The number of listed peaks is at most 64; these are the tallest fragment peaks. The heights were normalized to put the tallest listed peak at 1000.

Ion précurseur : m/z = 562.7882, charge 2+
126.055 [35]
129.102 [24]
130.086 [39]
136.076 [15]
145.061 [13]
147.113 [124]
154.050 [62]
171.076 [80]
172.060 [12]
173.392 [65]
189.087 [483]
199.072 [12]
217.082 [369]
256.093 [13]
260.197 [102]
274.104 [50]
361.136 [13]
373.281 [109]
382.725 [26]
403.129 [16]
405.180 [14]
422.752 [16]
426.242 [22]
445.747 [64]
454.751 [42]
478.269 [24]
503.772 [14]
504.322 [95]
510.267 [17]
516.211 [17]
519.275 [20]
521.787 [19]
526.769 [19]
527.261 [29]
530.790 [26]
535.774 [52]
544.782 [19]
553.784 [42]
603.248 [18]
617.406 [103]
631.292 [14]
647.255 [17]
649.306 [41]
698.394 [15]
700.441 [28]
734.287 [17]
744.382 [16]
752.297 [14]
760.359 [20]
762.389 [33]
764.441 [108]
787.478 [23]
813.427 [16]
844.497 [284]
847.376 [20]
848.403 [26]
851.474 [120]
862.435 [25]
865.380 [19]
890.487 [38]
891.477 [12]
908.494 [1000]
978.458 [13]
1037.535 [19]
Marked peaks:
ion	m/z
y8	908.494
a2	189.087
b2	217.082
y8-CH4SO	844.497
y1	147.113
y7	851.474
y3	373.281
y6	764.441
y5	617.406
y2	260.197
y4	504.322
y8-H2O^2	445.747
b3	274.104
precursor-H2O^2	553.784
y8^2	454.751
y1-NH3	130.086
y8-H2O	890.487
y6-CH4SO	700.441
precursor-CH4SO^2	530.790
y6^2	382.725
y1-H2O	129.102
y7-CH4SO	787.478
y7^2	426.242
b8-H2O	847.376
y9^2	519.275
b8	865.380
y9	1037.535
b6-H2O	603.248
y9-H2O^2	510.267
b7-H2O	734.287
y8-CH4SO^2	422.752
b7	752.297
int. GSM[Oxidation]L	405.180
int. GS	145.061
b3-H2O	256.093
b4	361.136
b9	978.458
b2-H2O	199.072
y8-NH3	891.477
Peptide: SEGSM[Oxidation]LMLLK (high, 99%)
Modifications: oxidation on M5 | Precursor mass error: +0.1 ppm | Share of listed intensity explained: 84% | Cleavages seen: 9 of 9 | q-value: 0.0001 | Precursor neutral mass: 1123.562 Da

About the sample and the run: Sample origin: Ferrimicrobium acidiphilum DSM 19497. The sample: run type: fraction series; strain: DSM 19497; material: cells; fraction: basic reverse phase fraction 09. The peptides result from digestion with trypsin. Which instrument and fragmentation? Orbitrap Fusion and HCD.